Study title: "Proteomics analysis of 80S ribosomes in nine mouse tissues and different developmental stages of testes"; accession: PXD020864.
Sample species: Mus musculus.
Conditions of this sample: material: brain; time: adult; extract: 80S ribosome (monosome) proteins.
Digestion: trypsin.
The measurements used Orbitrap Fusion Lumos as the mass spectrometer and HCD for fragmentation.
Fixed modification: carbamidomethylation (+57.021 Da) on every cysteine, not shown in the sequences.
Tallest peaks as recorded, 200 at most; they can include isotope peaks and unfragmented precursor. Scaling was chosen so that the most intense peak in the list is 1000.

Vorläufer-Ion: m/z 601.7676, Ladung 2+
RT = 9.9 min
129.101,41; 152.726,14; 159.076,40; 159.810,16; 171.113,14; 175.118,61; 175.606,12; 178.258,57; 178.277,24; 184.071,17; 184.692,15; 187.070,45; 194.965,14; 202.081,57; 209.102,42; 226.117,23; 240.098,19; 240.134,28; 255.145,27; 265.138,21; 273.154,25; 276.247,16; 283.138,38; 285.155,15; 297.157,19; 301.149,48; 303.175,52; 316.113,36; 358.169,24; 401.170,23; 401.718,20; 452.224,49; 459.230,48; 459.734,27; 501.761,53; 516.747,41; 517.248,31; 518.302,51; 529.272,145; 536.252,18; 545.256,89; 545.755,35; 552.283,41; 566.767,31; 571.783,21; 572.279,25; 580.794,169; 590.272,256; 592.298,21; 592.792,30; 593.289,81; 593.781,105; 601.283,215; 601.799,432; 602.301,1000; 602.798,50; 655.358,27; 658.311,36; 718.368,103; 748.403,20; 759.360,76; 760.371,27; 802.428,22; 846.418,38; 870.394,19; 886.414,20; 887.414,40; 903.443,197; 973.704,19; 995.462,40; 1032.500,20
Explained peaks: y4 529.272; y6 759.360; y1 175.118; y2 303.175; b2 187.070; y7 887.414; a2 159.076; y5 658.311; b3 316.113; y6 iso1 760.371; y7-NH3 870.394
Best hit: DAEQTEPEQR
Chance of being right: 99%
Other candidates: none found
Elemental formula: C47H75N15O22
Precursor mass error: -0.4 ppm
Matched intensity: 12%
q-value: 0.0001
Protein match: Microtubule-associated protein 1A (Map1a, Q9QYR6)
Taxon: Mus musculus
Precursor neutral mass: 1201.521 Da
Order taken from the database: D1-A2, P7-E8